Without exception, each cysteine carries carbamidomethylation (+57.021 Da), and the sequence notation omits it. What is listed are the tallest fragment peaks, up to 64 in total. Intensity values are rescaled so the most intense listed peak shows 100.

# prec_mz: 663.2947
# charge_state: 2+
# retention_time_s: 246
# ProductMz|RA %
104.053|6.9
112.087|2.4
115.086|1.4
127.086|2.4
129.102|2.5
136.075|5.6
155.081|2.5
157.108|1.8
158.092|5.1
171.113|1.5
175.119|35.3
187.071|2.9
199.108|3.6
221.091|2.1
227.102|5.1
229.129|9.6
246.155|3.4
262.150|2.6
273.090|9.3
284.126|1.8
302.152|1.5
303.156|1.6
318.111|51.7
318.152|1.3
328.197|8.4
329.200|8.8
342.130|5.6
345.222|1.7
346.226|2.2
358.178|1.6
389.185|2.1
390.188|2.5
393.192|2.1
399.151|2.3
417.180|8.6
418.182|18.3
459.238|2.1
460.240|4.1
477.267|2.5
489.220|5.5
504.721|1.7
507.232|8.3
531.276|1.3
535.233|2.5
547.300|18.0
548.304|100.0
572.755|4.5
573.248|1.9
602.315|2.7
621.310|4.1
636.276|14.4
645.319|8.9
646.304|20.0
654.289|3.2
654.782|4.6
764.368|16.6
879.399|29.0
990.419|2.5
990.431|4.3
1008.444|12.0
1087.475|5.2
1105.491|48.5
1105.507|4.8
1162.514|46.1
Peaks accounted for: 175.119 [y1 +R], 262.150 [y2 +S], 393.192 [y3 +M], 507.232 [y4 +N], 636.276 [y5 +E], 764.368 [y6 +K], 879.399 [y7 +D], 1008.444 [y8 +E], 504.721 [y8++], 1105.491 [y9 +P], 1162.514 [y10 +G], 221.091 [b2 +YG], 157.108 [y1-H2O], 158.092 [y1-NH3], 489.220 [y4-H2O], 990.431 [y8-H2O], 1087.475 [y9-H2O], 572.755 [y10-H2O++], 573.248 [y10-NH3++], 654.289 [prec-H2O++], 654.782 [prec-NH3++], 127.086 [internal-GP-CO], 155.081 [internal-GP], 199.108 [internal-PE-CO], 227.102 [internal-PE], 284.126 [internal-GPE], 342.130 [internal-PED], 399.151 [internal-GPED], 104.053 [Imm-M], 112.087 [Imm-R-NH3], 136.075 [Imm-Y]
Peptide call: YGPEDKENMSR
Certainty: very high
Calculated monoisotopic mass: 1324.5718 Da; Mass error: +2.3 ppm; Share of listed intensity explained: 48%; Bond coverage: 10 of 10; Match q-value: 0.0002; Precursor neutral mass: 1324.575 Da; Order taken from the database: none

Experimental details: Cell line proteomes, deep-scale with peptide fractionation; LC-MS/MS on an Orbitrap Fusion Lumos; reanalysed with MaxQuant. Digested with trypsin. Spectra were acquired on Orbitrap Fusion Lumos.